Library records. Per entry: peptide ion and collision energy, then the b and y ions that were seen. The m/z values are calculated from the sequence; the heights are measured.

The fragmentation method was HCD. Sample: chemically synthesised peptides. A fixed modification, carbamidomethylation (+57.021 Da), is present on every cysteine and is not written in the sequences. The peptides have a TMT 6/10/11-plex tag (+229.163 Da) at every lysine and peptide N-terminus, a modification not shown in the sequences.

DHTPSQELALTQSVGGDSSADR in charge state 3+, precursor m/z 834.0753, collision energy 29
512.748 45 b7++
535.247 6 y5
569.291 45 b8++
583.304 10 b3
604.809 100 b9++
661.351 29 b10++
707.295 6 y7
711.875 16 b11++
764.317 48 y8
767.389 6 b5
775.904 6 b12++
819.420 16 b13++
863.385 19 y9
897.465 6 b15++
950.417 35 y10
1078.476 19 y11
1137.574 6 b8
1179.524 29 y12
1208.611 6 b9
1292.608 10 y13
1321.695 6 b10
1363.645 6 y14

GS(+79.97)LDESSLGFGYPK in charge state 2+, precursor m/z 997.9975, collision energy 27
287.192 5 b1
376.276 6 y1
454.190 14 b2
473.328 100 y2
567.274 4 b3
636.392 10 y3
682.301 30 b4
693.413 21 y4
811.344 15 b5
840.482 9 y5
897.503 24 y6
985.408 2 b7
1010.587 9 y7
1097.619 8 y8
1155.513 4 b9
1184.651 10 y9
1302.582 6 b10
1313.694 13 y10
1359.603 2 b11
1428.721 4 y11
1522.666 10 b12
1541.805 3 y12

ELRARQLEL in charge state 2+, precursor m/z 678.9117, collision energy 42
132.102 18 y1
261.145 10 y2
359.213 100 b1
428.272 63 b5++
443.267 52 y7++
472.297 38 b2
492.301 28 b6++
499.809 66 y8++
548.843 28 b7++
613.364 66 b8++
628.398 19 b3
658.388 55 y5
699.435 19 b4
729.425 35 y6
885.526 14 y7
998.611 18 y8

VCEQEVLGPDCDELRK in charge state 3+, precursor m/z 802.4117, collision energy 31
323.234 20 y3++
329.239 24 b1
376.276 15 y1
387.755 46 y4++
445.269 5 y5++
489.269 9 b2
525.284 100 y6++
582.798 2 y7++
618.312 14 b3
631.324 17 y8++
645.461 2 y3
659.835 31 y9++
716.377 21 y10++
746.370 12 b4
765.911 17 y11++
774.503 4 y4
830.432 9 y12++
875.413 39 b5
889.530 2 y5
894.462 13 y13++
958.983 7 y14++
974.481 32 b6
1015.480 7 b15++
1038.998 36 y15++
1049.561 7 y6
1087.566 29 b7
1144.587 14 b8
1164.588 3 y7
1261.641 9 y8
1318.662 19 y9
1356.667 27 b10
1431.746 9 y10
1530.815 1 y11
1631.724 10 b12
1760.767 2 b13